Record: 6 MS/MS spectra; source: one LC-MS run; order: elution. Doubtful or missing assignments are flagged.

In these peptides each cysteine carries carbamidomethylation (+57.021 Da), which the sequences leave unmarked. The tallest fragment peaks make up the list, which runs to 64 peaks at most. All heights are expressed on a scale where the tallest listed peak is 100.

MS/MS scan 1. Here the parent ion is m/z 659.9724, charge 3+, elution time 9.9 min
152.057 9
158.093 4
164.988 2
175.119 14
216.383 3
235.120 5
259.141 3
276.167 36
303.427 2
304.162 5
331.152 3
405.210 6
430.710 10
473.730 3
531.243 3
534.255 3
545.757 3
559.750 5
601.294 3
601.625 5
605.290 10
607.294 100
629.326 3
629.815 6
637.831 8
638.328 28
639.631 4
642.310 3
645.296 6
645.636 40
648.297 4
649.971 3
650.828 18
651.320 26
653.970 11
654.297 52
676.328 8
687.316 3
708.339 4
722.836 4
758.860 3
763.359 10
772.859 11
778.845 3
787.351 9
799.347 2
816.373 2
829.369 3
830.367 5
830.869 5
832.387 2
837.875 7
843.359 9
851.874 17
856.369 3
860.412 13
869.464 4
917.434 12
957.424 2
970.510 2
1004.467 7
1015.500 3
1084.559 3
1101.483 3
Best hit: (+43.01)-DRRGSGGSGTSGPSAAEETR
Estimated probability: 0.80
Fragment matches: 175.119 (y1 +R), 276.167 (y2 +T), 405.210 (y3 +E), 534.255 (y4 +E), 605.290 (y5 +A), 676.328 (y6 +A), 763.359 (y7 +S), 860.412 (y8 +P), 430.710 (y8++), 917.434 (y9 +G), 1004.467 (y10 +S), 832.387 (y18++), 607.294 (y19+++ +R), 816.373 (b8), 531.243 (b11++ +GTS), 559.750 (b12++ +G), 687.316 (b15++ +PSA), 722.836 (b16++ +A), 787.351 (b17++ +E), 851.874 (b18++ +E), 158.093 (y1-NH3), 259.141 (y2-NH3), 799.347 (b8-NH3), 856.369 (b9-NH3), 957.424 (b10-NH3), 778.845 (b17-NH3++), 843.359 (b18-NH3++), 653.970 (precursor-H2O+++), 654.297 (precursor-NH3+++)

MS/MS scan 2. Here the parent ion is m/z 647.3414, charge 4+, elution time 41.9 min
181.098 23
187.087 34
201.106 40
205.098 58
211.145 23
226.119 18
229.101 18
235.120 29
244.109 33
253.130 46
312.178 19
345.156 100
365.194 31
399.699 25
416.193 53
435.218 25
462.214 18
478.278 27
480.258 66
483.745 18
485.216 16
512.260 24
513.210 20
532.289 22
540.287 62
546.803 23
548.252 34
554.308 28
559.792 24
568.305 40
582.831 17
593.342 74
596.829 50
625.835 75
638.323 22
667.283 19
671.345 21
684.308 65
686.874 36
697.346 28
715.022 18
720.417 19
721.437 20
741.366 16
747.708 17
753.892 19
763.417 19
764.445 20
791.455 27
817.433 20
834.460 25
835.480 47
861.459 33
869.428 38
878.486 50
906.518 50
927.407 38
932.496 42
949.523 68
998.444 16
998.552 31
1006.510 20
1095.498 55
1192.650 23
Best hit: RFIDEHAPLLPTVPAGWGDAEHR selected as M+2
Estimated probability: 0.90
Mods: none
Monoisotopic mass: 2583.2983 Da
Fragment matches: 312.178 (y2 +HR), 512.260 (y4 +AE), 684.308 (y6 +GD), 927.407 (y8 +GW), 998.444 (y9 +A), 1095.498 (y10 +P), 548.252 (y10++), 532.289 (b4), 399.699 (b6++ +EH), 869.428 (b7 +A), 435.218 (b7++), 483.745 (b8++ +P), 540.287 (b9++ +L), 1192.650 (b10 +L), 596.829 (b10++), 667.283 (y6-NH3), 686.874 (b12-H2O++), 226.119 (PAG internal)

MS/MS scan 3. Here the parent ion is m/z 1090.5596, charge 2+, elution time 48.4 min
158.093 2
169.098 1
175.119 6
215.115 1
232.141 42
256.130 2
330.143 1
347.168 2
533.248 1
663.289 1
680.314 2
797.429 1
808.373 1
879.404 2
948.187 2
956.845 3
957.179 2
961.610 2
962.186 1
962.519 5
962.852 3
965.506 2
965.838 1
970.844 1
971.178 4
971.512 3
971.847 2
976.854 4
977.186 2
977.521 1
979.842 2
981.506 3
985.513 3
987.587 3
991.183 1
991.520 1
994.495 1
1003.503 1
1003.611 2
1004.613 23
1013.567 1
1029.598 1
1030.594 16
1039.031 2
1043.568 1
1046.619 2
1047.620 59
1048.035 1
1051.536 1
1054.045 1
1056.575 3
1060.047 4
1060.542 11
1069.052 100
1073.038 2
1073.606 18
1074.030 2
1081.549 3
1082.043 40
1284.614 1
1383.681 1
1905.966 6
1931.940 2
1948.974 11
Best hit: SAPASINRVFSK(+43.01)AQFWDGR
Estimated probability: 0.85
Mods: carbamylation on K12
Monoisotopic mass: 2179.0923 Da
Fragment matches: 175.119 (y1 +R), 232.141 (y2 +G), 347.168 (y3 +D), 533.248 (y4 +W), 680.314 (y5 +F), 808.373 (y6 +Q), 1284.614 (y10), 1383.681 (y11 +V), 256.130 (b3 +SAP), 797.429 (b8), 1043.568 (b10 +VF), 1948.974 (b17), 1003.503 (b18++ +G), 158.093 (y1-NH3), 215.115 (y2-NH3), 330.143 (y3-NH3), 663.289 (y5-NH3), 1931.940 (b17-NH3), 994.495 (b18-H2O++), 1081.549 (precursor-H2O++), 1082.043 (precursor-NH3++)

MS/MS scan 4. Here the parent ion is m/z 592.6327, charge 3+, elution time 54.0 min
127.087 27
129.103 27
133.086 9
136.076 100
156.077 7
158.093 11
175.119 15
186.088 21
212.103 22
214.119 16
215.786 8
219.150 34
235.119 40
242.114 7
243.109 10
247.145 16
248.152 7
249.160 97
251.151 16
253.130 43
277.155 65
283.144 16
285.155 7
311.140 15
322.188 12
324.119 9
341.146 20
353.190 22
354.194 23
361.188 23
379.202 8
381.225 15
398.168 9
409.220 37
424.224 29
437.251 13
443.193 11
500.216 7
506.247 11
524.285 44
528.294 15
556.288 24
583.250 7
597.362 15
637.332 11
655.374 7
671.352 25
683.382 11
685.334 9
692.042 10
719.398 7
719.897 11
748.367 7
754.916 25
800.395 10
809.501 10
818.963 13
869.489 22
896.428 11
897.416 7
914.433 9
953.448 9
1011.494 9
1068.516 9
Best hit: IYFVNAGPNEFSALHP
Estimated probability: 0.99
Mods: none
Monoisotopic mass: 1774.8679 Da
Peptide ends: one end was not made by the enzyme
Fragment matches: 253.130 (y2 +HP), 437.251 (y4 +AL), 524.285 (y5 +S), 671.352 (y6 +F), 800.395 (y7 +E), 914.433 (y8 +N), 1011.494 (y9 +P), 506.247 (y9++), 1068.516 (y10 +G), 277.155 (b2 +IY), 424.224 (b3 +F), 637.332 (b5 +VN), 235.119 (y2-H2O), 896.428 (y8-H2O), 897.416 (y8-NH3), 748.367 (b7-NH3), 249.160 (a2), 158.093 (NA-CO internal), 186.088 (NA internal), 212.103 (PN internal), 214.119 (VN internal), 219.150 (FV-CO internal), 243.109 (NAG internal), 247.145 (FV internal), 251.151 (LH internal), 283.144 (YF-CO internal), 285.155 (VNA internal), 311.140 (YF internal), 322.188 (ALH internal), 341.146 (PNE internal), 361.188 (FVN internal), 398.168 (GPNE internal), 409.220 (SALH internal), 136.076 (imm(Y))

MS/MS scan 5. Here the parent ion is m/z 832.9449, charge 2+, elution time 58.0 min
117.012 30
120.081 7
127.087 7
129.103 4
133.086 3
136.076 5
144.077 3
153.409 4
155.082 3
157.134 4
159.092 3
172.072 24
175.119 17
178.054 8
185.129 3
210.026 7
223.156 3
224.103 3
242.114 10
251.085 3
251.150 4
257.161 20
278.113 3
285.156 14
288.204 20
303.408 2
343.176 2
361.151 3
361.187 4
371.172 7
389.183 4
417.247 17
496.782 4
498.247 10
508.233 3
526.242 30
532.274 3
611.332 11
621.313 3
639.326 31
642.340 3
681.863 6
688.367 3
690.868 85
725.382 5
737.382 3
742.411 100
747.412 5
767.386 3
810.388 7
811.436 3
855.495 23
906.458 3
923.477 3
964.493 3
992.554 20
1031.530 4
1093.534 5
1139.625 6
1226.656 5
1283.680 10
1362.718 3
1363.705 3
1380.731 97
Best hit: (+43.01)-GAIPGSFHIPLDELR
Estimated probability: 0.85
Mods: carbamylation on the N-terminus
Monoisotopic mass: 1663.8682 Da
Fragment matches: 175.119 (y1 +R), 288.204 (y2 +L), 417.247 (y3 +E), 532.274 (y4 +D), 742.411 (y6 +PL), 855.495 (y7 +I), 992.554 (y8 +H), 496.782 (y8++), 1139.625 (y9 +F), 1226.656 (y10 +S), 1283.680 (y11 +G), 642.340 (y11++), 1380.731 (y12 +P), 690.868 (y12++), 747.412 (y13++ +I), 172.072 (b2 +(+43.01)-GA), 285.156 (b3 +I), 810.388 (b8), 923.477 (b9 +I), 725.382 (y6-NH3), 1362.718 (y12-H2O), 1363.705 (y12-NH3), 681.863 (y12-H2O++), 144.077 (a2), 257.161 (a3), 127.087 (PG-CO internal), 155.082 (PG internal), 157.134 (AI-CO internal), 185.129 (AI internal), 223.156 (HI-CO internal), 224.103 (PGS-H2O internal), 242.114 (PGS internal), 251.150 (HI internal), 389.183 (PGSF internal), 526.242 (PGSFH internal), 639.326 (PGSFHI internal), 120.081 (imm(F))

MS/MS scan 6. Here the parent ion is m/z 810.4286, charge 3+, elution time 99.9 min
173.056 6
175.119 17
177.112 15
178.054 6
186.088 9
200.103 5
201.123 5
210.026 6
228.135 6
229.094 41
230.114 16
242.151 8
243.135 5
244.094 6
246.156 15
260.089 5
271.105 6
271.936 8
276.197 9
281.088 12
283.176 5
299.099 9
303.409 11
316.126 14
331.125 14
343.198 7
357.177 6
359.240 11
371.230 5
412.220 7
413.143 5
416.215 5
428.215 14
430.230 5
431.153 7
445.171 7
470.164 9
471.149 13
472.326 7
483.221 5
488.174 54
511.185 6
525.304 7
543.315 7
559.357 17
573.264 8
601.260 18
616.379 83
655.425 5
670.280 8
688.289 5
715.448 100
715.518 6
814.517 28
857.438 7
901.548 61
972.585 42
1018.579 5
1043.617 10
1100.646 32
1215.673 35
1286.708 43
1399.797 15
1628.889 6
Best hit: (+43.01)-NASDGISLTQIADGAASVVGSLLAR
Estimated probability: 0.85
Mods: carbamylation on the N-terminus
Monoisotopic mass: 2428.2558 Da
Fragment matches: 175.119 (y1 +R), 246.156 (y2 +A), 359.240 (y3 +L), 472.326 (y4 +L), 559.357 (y5 +S), 616.379 (y6 +G), 715.448 (y7 +V), 814.517 (y8 +V), 901.548 (y9 +S), 972.585 (y10 +A), 1043.617 (y11 +A), 1100.646 (y12 +G), 1215.673 (y13 +D), 1286.708 (y14 +A), 1399.797 (y15 +I), 1628.889 (y17 +TQ), 229.094 (b2 +(+43.01)-NA), 316.126 (b3 +S), 431.153 (b4 +D), 488.174 (b5 +G), 601.260 (b6 +I), 688.289 (b7 +S), 299.099 (b3-NH3), 413.143 (b4-H2O), 470.164 (b5-H2O), 471.149 (b5-NH3), 670.280 (b7-H2O), 573.264 (a6), 173.056 (DG internal), 200.103 (GAA internal), 201.123 (IS internal), 230.114 (TQ internal), 242.151 (QI internal), 244.094 (ADG internal), 260.089 (SDG internal), 331.125 (ASDG internal), 343.198 (LTQ internal), 357.177 (IADG internal), 371.230 (GISL internal), 428.215 (QIAD internal), 430.230 (SLTQ internal)

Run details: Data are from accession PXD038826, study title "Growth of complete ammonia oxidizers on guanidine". The sample was sourced from Candidatus Nitrospira inopinata. The digest was prepared with trypsin. Instrument = Q Exactive HF; fragmentation = HCD.